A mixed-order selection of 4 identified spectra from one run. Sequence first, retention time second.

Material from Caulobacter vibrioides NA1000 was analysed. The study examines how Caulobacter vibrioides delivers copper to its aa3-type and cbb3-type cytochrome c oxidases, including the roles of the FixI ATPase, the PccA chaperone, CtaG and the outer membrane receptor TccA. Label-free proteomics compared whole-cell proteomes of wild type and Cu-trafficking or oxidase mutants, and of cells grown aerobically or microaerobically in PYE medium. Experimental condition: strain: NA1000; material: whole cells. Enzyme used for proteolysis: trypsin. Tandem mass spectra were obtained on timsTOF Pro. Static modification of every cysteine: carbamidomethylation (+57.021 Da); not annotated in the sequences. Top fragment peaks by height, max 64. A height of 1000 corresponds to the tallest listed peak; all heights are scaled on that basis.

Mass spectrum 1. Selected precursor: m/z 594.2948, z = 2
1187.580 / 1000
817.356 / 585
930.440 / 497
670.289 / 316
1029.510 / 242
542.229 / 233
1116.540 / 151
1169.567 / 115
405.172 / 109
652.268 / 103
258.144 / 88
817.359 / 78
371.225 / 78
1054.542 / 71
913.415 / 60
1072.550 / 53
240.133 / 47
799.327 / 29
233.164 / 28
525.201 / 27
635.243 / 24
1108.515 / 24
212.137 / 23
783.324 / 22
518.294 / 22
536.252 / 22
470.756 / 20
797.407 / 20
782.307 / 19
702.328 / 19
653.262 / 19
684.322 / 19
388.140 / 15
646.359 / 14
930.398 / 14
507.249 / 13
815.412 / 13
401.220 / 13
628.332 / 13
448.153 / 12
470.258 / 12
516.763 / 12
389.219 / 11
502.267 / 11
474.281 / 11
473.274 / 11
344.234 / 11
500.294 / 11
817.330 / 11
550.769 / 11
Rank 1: ASVLFQHRDD - 99%
Fragment matches:
1187.580 / 1000 parent
817.356 / 585 unassigned
930.440 / 497 y7
670.289 / 316 y5
1029.510 / 242 y8
542.229 / 233 y4
1116.540 / 151 y9
1169.567 / 115 unassigned
405.172 / 109 y3
652.268 / 103 unassigned
258.144 / 88 b3
817.359 / 78 y6
371.225 / 78 b4
1054.542 / 71 b9
913.415 / 60 y7-NH3
1072.550 / 53 unassigned
240.133 / 47 b3-H2O
799.327 / 29 unassigned
233.164 / 28 unassigned
525.201 / 27 y4-NH3
635.243 / 24 unassigned
1108.515 / 24 unassigned
212.137 / 23 unassigned
783.324 / 22 unassigned
518.294 / 22 b5
536.252 / 22 unassigned
470.756 / 20 unassigned
797.407 / 20 unassigned
782.307 / 19 unassigned
702.328 / 19 unassigned
653.262 / 19 y5-NH3
684.322 / 19 unassigned
388.140 / 15 unassigned
646.359 / 14 b6
930.398 / 14 unassigned
507.249 / 13 unassigned
815.412 / 13 unassigned
401.220 / 13 unassigned
628.332 / 13 unassigned
448.153 / 12 unassigned
470.258 / 12 b8 2+
516.763 / 12 unassigned
389.219 / 11 int(LFQ)
502.267 / 11 unassigned
474.281 / 11 unassigned
473.274 / 11 unassigned
344.234 / 11 unassigned
500.294 / 11 unassigned
817.330 / 11 unassigned
550.769 / 11 unassigned
RT (min): 22.1

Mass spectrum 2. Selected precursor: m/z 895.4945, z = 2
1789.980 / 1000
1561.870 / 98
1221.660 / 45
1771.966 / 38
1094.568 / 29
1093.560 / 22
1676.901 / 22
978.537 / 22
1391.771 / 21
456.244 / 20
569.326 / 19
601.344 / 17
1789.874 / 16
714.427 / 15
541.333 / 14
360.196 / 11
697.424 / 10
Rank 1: LDGLGLKDTYLQINAR - 99%
Fragment matches:
1789.980 / 1000 parent
1561.870 / 98 y14
1221.660 / 45 y10
1771.966 / 38 unassigned
1094.568 / 29 y9 13C
1093.560 / 22 y9
1676.901 / 22 y15
978.537 / 22 y8
1391.771 / 21 y12
456.244 / 20 b5
569.326 / 19 b6
601.344 / 17 y5
1789.874 / 16 unassigned
714.427 / 15 y6
541.333 / 14 a6
360.196 / 11 y3
697.424 / 10 b7
RT (min): 39.8

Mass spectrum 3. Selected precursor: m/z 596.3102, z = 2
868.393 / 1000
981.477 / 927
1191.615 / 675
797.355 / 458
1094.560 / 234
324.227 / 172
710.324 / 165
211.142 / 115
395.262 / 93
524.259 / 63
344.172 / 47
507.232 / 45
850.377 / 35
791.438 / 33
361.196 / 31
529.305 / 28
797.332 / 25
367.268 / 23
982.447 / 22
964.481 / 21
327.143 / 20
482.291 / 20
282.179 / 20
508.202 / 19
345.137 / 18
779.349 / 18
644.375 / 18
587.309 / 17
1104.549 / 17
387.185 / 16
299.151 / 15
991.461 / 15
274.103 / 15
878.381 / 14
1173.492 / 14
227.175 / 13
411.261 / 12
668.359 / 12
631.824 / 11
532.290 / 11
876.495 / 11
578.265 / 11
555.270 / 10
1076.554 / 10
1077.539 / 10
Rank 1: PLIASDAYWR - 99%
Fragment matches:
868.393 / 1000 y7
981.477 / 927 y8
1191.615 / 675 parent
797.355 / 458 y6
1094.560 / 234 y9
324.227 / 172 b3
710.324 / 165 y5
211.142 / 115 b2
395.262 / 93 b4
524.259 / 63 y3
344.172 / 47 y2-NH3
507.232 / 45 y3-NH3
850.377 / 35 y7-H2O
791.438 / 33 unassigned
361.196 / 31 y2
529.305 / 28 unassigned
797.332 / 25 unassigned
367.268 / 23 a4
982.447 / 22 unassigned
964.481 / 21 unassigned
327.143 / 20 unassigned
482.291 / 20 b5
282.179 / 20 unassigned
508.202 / 19 unassigned
345.137 / 18 int(ASDA)
779.349 / 18 y6-H2O
644.375 / 18 unassigned
587.309 / 17 parent-H2O 2+
1104.549 / 17 unassigned
387.185 / 16 int(IASD)
299.151 / 15 unassigned
991.461 / 15 unassigned
274.103 / 15 int(ASD)
878.381 / 14 unassigned
1173.492 / 14 unassigned
227.175 / 13 int(LI)
411.261 / 12 unassigned
668.359 / 12 b7
631.824 / 11 unassigned
532.290 / 11 unassigned
876.495 / 11 unassigned
578.265 / 11 y4-NH3
555.270 / 10 unassigned
1076.554 / 10 y9-H2O
1077.539 / 10 y9-NH3
RT (min): 40.5

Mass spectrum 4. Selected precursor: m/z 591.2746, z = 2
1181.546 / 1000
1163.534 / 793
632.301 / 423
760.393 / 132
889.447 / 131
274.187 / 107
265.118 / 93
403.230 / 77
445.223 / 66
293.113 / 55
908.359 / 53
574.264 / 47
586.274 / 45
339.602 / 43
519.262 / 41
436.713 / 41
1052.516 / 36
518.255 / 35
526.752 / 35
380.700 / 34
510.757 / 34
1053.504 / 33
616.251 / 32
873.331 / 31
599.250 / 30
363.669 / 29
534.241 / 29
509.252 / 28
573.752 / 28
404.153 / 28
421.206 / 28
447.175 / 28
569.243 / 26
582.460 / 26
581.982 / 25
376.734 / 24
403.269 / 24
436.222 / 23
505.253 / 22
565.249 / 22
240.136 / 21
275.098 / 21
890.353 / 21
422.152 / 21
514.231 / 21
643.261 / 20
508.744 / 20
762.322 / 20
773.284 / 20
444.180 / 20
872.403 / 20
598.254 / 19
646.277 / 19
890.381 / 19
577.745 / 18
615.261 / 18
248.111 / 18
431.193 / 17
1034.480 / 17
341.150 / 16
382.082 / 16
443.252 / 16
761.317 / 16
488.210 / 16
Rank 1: EYEKNDEVR - 99%
Fragment matches:
1181.546 / 1000 parent
1163.534 / 793 unassigned
632.301 / 423 y5
760.393 / 132 y6
889.447 / 131 y7
274.187 / 107 y2
265.118 / 93 a2
403.230 / 77 y3
445.223 / 66 y7 2+
293.113 / 55 b2
908.359 / 53 b7
574.264 / 47 unassigned
586.274 / 45 unassigned
339.602 / 43 unassigned
519.262 / 41 unassigned
436.713 / 41 y7-NH3 2+
1052.516 / 36 y8
518.255 / 35 y4
526.752 / 35 y8 2+
380.700 / 34 y6 2+
510.757 / 34 unassigned
1053.504 / 33 unassigned
616.251 / 32 unassigned
873.331 / 31 unassigned
599.250 / 30 unassigned
363.669 / 29 unassigned
534.241 / 29 unassigned
509.252 / 28 unassigned
573.752 / 28 unassigned
404.153 / 28 b3-H2O
421.206 / 28 int(YEK)
447.175 / 28 unassigned
569.243 / 26 unassigned
582.460 / 26 unassigned
581.982 / 25 unassigned
376.734 / 24 unassigned
403.269 / 24 unassigned
436.222 / 23 y7-H2O 2+
505.253 / 22 unassigned
565.249 / 22 unassigned
240.136 / 21 unassigned
275.098 / 21 b2-H2O
890.353 / 21 b7-H2O
422.152 / 21 b3
514.231 / 21 unassigned
643.261 / 20 unassigned
508.744 / 20 unassigned
762.322 / 20 unassigned
773.284 / 20 unassigned
444.180 / 20 unassigned
872.403 / 20 y7-NH3
598.254 / 19 unassigned
646.277 / 19 b5-H2O
890.381 / 19 unassigned
577.745 / 18 unassigned
615.261 / 18 y5-NH3
248.111 / 18 unassigned
431.193 / 17 unassigned
1034.480 / 17 y8-H2O
341.150 / 16 unassigned
382.082 / 16 unassigned
443.252 / 16 unassigned
761.317 / 16 b6-H2O
488.210 / 16 unassigned
RT (min): 11.8